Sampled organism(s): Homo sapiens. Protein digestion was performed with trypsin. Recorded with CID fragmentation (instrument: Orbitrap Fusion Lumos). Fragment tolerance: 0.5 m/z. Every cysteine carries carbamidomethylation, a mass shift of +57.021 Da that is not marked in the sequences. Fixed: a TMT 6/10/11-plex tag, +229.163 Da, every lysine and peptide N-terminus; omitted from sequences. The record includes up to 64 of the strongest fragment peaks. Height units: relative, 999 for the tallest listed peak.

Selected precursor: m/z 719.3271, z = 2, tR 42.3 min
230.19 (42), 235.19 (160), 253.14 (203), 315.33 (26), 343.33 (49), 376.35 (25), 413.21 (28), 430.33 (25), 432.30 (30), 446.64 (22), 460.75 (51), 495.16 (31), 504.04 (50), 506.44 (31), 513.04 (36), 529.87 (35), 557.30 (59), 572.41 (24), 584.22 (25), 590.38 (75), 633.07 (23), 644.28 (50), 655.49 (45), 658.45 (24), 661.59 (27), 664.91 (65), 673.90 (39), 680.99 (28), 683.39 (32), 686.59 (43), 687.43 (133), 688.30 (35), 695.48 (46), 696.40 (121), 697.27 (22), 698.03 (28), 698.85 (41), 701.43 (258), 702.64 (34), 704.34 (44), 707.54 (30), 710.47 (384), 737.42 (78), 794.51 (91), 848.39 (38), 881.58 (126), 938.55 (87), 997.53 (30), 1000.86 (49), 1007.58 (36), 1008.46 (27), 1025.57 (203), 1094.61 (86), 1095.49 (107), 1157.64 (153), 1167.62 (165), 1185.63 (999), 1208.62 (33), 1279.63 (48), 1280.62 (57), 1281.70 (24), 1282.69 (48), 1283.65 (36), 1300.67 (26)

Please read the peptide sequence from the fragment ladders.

For the precursor at m/z 719.3271 in charge state 2+, the neutral mass is 1436.640 Da.

y series, read from the C-terminus, starting from water plus a proton (19.018):
y2 253.14: +234.12 = perhaps A + Y, or F + S, or H + P, or M(+15.99) + S (order unknown)
y3 413.21: +160.07 = C(+57.02)
y5 557.30: +144.09 = perhaps G + S (order unknown)
y6 644.28: +86.98 = S
y7 701.43: +57.15 = G
y8 848.39: +146.96 = F
y10 1095.49: +247.10 = perhaps C(+57.02) + S (order unknown)
Intact peptide (MH+) less the final y ion: 342.16 = L/I with the terminal +229.16

b series | from N-terminus | start H+ (1.007):
b1 343.33: +342.32 = L/I with the terminal +229.16
b2 430.33: +87.00 = S
b3 590.38: +160.05 = C(+57.02)
b4 737.42: +147.04 = F
b5 794.51: +57.09 = G
b6 881.58: +87.07 = S
b7 938.55: +56.97 = G
b8 1025.57: +87.02 = S
b9 1185.63: +160.06 = C(+57.02)
b10 1282.69: +97.06 = P
Spacing between the final b ion and MH+ minus water: 136.95 = H

Matched to ISCFGSGSCPH, 1436.638 Da calc. The masses do not tell L from I, so that choice is not read from the ladders.

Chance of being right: 99%
Fragment assignments: 235.19 y2-18; 253.14 y2; 315.33 a1; 343.33 b1; 413.21 y3; 430.33 b2; 557.30 y5; 572.41 b3-18; 590.38 b3; 644.28 y6; 683.39 y7-18; 701.43 y7; 710.47 p-18^2; 737.42 b4; 794.51 b5; 848.39 y8; 881.58 b6; 938.55 b7; 1007.58 b8-18; 1025.57 b8; 1095.49 y10; 1157.64 a9; 1167.62 b9-18; 1185.63 b9; 1282.69 b10; 1283.65 b10+i